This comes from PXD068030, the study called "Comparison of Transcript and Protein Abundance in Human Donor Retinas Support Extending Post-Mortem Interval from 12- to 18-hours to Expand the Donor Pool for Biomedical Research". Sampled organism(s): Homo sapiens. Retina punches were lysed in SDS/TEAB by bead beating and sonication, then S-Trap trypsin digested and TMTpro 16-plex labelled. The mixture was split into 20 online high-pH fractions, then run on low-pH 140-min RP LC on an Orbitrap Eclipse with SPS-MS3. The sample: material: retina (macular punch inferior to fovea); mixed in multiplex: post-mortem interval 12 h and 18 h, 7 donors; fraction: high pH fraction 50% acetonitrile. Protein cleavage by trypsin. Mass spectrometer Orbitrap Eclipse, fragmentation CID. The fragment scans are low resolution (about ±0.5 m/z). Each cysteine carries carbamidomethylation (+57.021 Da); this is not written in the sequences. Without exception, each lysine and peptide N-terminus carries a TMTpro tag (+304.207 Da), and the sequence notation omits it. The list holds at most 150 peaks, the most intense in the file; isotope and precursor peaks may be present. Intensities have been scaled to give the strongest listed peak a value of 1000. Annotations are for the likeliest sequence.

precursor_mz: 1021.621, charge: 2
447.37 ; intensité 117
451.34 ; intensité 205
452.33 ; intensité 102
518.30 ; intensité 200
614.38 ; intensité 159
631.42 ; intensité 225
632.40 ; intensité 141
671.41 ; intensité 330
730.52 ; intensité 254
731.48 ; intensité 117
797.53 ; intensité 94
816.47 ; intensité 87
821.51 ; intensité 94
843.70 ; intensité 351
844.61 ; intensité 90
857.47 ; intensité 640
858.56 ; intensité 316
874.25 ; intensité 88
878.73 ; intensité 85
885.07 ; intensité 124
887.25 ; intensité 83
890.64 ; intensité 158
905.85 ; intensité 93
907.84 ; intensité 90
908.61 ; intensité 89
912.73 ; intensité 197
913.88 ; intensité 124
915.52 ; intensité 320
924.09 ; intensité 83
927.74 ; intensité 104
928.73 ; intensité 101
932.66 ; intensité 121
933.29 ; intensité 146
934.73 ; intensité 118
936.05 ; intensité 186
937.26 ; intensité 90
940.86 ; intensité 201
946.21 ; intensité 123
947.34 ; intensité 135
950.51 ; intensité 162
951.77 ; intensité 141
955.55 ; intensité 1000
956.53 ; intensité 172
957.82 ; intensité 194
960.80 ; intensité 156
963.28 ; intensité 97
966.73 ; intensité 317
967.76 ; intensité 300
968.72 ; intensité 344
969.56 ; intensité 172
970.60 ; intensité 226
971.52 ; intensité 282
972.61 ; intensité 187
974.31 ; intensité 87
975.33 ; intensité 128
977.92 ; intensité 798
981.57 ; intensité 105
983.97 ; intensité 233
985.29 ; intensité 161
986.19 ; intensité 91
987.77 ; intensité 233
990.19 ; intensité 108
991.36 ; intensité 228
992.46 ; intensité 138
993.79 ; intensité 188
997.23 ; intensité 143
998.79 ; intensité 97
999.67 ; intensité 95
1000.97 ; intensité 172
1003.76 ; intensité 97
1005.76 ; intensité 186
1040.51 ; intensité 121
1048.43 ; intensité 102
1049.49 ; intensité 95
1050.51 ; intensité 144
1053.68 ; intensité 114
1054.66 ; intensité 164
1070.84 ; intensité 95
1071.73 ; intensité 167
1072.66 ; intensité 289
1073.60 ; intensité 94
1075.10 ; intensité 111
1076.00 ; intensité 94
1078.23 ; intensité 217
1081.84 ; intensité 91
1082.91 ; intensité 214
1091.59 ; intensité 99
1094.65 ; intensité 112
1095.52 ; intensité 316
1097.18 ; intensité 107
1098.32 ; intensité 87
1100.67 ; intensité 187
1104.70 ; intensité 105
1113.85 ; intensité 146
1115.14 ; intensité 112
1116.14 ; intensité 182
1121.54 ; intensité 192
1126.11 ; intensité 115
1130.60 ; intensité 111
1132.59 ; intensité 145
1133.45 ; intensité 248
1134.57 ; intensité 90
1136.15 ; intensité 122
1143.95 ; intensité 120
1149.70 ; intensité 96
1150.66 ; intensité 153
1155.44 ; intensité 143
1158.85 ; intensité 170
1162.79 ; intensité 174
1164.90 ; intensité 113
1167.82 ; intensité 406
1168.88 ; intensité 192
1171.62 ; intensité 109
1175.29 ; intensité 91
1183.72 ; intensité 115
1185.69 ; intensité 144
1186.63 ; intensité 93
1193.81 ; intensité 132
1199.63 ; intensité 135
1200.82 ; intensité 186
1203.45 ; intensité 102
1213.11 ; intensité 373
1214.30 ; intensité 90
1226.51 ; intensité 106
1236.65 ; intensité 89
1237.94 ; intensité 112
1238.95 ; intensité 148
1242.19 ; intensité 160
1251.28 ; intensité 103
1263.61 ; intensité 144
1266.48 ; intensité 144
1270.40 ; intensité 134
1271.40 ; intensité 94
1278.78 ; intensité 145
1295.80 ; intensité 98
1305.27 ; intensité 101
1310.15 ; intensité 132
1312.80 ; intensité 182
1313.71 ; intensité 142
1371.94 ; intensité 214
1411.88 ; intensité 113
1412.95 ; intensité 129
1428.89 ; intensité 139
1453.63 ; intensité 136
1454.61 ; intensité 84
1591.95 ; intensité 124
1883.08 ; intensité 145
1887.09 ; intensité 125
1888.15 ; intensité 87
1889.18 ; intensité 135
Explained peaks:
ion	m/z
b2	447.37
y1	451.34
b3	518.30
y2	614.38
b4	631.42
y3	671.41
b5	730.52
b5+i	731.48
b6	843.70
b6+i	844.61
y4	857.47
y4+i	858.56
y5	970.60
b8-H2O	1054.66
y6	1071.73
b8	1072.66
b8+i	1073.60
b9-H2O	1167.82
b9-H2O+i	1168.88
b9	1185.69
b9+i	1186.63
y7	1199.63
y8	1312.80
y8+i	1313.71
b10	1371.94
y9	1411.88
b11	1428.89
b12	1591.95
Best candidate: AAALVLQTIWGYK, probability 0.99
Mods: only the fixed ones
Elemental formula: C85[13C]14H158N18[15N]4O23
Cleavages seen: 11 of 12
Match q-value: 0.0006
From protein: Catenin delta-1 (CTNND1, O60716)
Protein positions: 821-833
Species: Homo sapiens
Precursor neutral mass: 2041.227 Da